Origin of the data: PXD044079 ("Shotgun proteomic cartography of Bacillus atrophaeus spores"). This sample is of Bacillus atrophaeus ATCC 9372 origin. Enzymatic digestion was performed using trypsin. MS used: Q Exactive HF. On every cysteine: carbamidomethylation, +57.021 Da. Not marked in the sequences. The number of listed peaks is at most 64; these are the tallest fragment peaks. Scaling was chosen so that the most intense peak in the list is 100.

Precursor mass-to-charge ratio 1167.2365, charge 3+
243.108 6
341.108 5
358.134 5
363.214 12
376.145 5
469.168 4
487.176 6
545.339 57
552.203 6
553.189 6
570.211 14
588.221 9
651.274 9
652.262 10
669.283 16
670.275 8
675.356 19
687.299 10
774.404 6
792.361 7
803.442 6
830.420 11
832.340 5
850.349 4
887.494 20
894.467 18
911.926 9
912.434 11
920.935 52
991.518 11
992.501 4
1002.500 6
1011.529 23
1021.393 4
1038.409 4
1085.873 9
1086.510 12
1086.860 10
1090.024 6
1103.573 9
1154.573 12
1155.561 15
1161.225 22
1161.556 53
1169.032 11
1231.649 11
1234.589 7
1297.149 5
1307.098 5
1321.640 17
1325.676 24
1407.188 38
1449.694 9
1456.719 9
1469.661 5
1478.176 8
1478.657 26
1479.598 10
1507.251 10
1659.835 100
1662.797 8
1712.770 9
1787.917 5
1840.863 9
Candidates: {"EDNQTVYGMKPSQPHKPLQSMTDINDGLISR": 0.99}
Elemental formula: C148H239N43O51S2; Monoisotopic mass: 3498.6872 Da; Precursor error: +0.1 ppm; Matched intensity: 84%; Cleavages seen: 17 of 30; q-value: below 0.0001; Order not shown by the fragments: E1-D2, N3-Q4, K10-Q13, P14-H15, P17-L18, T22-D23, N25-D26, G27-R31
Fragment matches:
m/z 243.108: int. NQ
m/z 341.108: b3-18
m/z 358.134: int. DNQ
m/z 363.214: int. PHK
m/z 469.168: b4-18
m/z 487.176: b4
m/z 545.339: y5
m/z 570.211: b5-18
m/z 588.221: b5
m/z 669.283: b6-18
m/z 670.275: b6-17
m/z 675.356: int. PSQPHK
m/z 687.299: b6
m/z 774.404: y7
m/z 830.420: y15^2+
m/z 832.340: b7-18
m/z 850.349: b7
m/z 887.494: y8
m/z 894.467: y16^2+
m/z 911.926: b16-18^2+
m/z 912.434: b16-17^2+
m/z 920.935: b16^2+
m/z 1002.500: y18-18^2+
m/z 1011.529: y18^2+
m/z 1021.393: b9-17
m/z 1038.409: b9
m/z 1085.873: y29^3+
m/z 1090.024: b19^2+
m/z 1103.573: y10
m/z 1161.225: p-18^3+
m/z 1161.556: p-17^3+
m/z 1231.649: y22^2+
m/z 1234.589: y11
m/z 1297.149: y23^2+
m/z 1307.098: b23^2+
m/z 1321.640: y12
m/z 1325.676: y24^2+
m/z 1407.188: y25^2+
m/z 1449.694: y13
m/z 1456.719: y26^2+
m/z 1469.661: b26-17^2+
m/z 1478.176: b26^2+
m/z 1478.657: b13
m/z 1507.251: y27^2+
m/z 1659.835: y15
m/z 1712.770: b15
m/z 1787.917: y16
m/z 1840.863: b16